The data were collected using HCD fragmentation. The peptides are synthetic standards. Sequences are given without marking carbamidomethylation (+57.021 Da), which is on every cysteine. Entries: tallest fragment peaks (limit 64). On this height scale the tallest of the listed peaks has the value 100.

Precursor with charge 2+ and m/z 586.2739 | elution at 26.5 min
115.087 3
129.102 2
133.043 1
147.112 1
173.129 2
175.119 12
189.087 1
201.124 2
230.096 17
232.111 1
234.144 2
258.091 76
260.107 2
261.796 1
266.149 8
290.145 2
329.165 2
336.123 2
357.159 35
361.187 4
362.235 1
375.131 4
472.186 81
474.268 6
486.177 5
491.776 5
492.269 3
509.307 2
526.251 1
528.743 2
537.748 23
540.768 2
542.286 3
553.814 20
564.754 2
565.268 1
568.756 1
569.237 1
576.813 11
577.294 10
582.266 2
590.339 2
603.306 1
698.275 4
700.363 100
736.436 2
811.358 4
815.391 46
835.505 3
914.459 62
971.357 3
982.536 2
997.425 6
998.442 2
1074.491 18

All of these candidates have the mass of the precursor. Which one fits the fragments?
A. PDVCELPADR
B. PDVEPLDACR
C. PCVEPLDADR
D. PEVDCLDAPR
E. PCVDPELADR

Option E, PCVDPELADR. Series b and y, matched ions: 9 for A, 4 for B, 11 for C, 4 for D and 17 for E.

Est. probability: 99%
Fragment ions: y6 at 700.363, b4 at 472.186, b2 at 258.091, y8 at 914.459, y7 at 815.391, b3 at 357.159, y9++ at 537.748, y9 at 1074.491, a2 at 230.096, y1 at 175.119, y4 at 474.268, b9 at 997.425, int. CVD at 375.131, b6 at 698.275, y3 at 361.187, b7 at 811.358, y2 at 290.145, a3 at 329.165, int. CV at 260.107, y9-H2O++ at 528.743, immonium C(cam) at 133.043, int. CV-CO at 232.111, int. PELAD at 526.251, b5 at 569.237, y5 at 603.306